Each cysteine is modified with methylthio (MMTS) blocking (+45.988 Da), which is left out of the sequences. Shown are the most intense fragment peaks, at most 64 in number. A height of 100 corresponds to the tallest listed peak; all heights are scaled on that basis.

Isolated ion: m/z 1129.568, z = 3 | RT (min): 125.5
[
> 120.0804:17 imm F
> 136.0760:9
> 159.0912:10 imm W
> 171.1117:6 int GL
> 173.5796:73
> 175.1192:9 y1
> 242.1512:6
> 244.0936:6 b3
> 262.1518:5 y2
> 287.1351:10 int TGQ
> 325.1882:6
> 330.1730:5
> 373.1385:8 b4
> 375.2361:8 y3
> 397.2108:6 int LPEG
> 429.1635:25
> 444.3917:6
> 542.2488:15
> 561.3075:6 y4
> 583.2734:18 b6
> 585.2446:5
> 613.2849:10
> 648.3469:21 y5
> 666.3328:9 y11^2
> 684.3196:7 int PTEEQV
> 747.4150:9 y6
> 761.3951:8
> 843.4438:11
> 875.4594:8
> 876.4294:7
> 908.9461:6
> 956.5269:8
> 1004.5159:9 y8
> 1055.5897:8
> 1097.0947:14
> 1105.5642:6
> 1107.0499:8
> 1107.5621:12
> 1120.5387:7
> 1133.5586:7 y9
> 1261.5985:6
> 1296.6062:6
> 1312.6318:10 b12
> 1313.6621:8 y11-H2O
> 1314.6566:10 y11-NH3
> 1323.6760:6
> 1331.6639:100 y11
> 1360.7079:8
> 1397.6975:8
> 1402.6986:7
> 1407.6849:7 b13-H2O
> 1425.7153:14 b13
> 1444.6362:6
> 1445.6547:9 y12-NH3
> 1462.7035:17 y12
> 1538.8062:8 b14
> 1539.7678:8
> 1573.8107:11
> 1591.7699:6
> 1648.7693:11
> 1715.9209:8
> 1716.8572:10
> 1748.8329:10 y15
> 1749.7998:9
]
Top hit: GGEEPLPEGLFWLLVTGQMPTEEQVSWLSR via the M+1 peak (0.85); else GGEEPLPEGLFWLLVTGQ(deam)MPTEEQVSWLSR (0.05)
Chemical formula: C154H233N37O47S
Source protein: Citrate synthase, mitochondrial (Cs, Q9CZU6)
Protein's organism: Mus musculus
Observed mass: 3385.682 Da (M+1 peak)

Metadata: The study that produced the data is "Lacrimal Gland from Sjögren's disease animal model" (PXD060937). The sample was sourced from Mus musculus. Lacrimal glands lysed in 8 M urea buffer, sonicated; 200 µg protein digested with trypsin/Lys-C on S-Trap; nanoLC (C18, 120 min gradient) on Orbitrap Fusion, DDA top-20 HCD, label-free quantitation. Experimental condition: material: lacrimal gland; strain: NOR/LtJ (NOD-derived); health: Sjögren's disease model (dry eye); time: 38 weeks of age; extract: urea lysate, S-Trap tryptic digest. Cleavage enzyme: trypsin. Setup: Orbitrap Fusion ETD, HCD.